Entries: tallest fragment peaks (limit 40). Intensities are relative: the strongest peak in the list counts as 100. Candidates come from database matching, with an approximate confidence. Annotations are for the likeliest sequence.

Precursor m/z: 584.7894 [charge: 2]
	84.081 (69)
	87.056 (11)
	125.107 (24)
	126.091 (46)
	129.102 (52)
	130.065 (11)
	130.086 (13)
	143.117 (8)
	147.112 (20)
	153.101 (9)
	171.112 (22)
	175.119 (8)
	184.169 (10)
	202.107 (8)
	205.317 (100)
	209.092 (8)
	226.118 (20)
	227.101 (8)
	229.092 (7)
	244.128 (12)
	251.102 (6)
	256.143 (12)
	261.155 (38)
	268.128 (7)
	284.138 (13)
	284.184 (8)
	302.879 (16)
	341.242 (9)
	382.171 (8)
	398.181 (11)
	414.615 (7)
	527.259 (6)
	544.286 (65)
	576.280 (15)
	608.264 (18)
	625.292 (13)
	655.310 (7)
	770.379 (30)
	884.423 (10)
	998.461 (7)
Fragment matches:
147.112	y_1
261.155	y_2
544.286	y_4
770.379	y_6
884.423	y_7
998.461	y_8
171.112	b_1
625.292	b_5
129.102	y_1-H2O
130.086	y_1-NH3
244.128	y_2-NH3
527.259	y_4-NH3
268.128	b_2-NH3
382.171	b_3-NH3
608.264	b_5-NH3
143.117	a_1
576.280	precursor-NH3++
398.181	int. PWN
84.081	imm(K-NH3)
87.056	imm(N)
Candidate: [Acetyl]-KNNPEPWNK
Est. probability: 98%
Elemental formula: C52H77N15O16
Calculated monoisotopic mass: 1167.5673 Da
Mass error: -2.6 ppm
Cleavages seen: 6 of 8
From protein: Cytochrome c oxidase subunit NDUFA4 (Ndufa4, Q62425)
Order not fixed by the main ion series: P4-E5, P6-W7

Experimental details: The sample comes from Mus musculus. Conditions of this sample: treatment: anti-DBT antibody pull-down. Digested with trypsin. Fragmentation: HCD; instrument: Q Exactive.